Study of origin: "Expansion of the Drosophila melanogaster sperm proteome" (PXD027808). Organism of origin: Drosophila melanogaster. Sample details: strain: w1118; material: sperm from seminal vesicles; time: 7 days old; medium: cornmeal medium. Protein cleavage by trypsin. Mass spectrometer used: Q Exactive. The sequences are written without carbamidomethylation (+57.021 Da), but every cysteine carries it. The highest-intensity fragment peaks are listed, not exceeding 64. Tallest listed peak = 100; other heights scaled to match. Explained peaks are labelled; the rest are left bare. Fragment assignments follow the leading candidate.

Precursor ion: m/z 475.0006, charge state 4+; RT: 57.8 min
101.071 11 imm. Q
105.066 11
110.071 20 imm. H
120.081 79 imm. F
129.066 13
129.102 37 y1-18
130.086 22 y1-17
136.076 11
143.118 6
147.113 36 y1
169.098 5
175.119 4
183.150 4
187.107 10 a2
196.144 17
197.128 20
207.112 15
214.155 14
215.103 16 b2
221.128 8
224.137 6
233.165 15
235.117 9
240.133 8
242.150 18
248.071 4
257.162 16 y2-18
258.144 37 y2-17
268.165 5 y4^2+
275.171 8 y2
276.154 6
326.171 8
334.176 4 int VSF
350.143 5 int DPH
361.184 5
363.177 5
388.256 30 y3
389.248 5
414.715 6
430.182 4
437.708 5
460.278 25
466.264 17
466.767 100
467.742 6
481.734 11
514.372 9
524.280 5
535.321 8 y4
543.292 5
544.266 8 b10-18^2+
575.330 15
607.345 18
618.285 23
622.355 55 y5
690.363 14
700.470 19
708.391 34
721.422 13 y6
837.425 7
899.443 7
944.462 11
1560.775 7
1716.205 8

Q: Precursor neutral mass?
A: (m/z − 1.00728) × 4 = 1895.973 Da.

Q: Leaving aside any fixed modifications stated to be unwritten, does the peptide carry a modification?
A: No reportable modification.

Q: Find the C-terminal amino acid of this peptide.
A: K, that is, lysine.

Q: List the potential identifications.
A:
  VDPHDKPSQTAVSFLQK, confident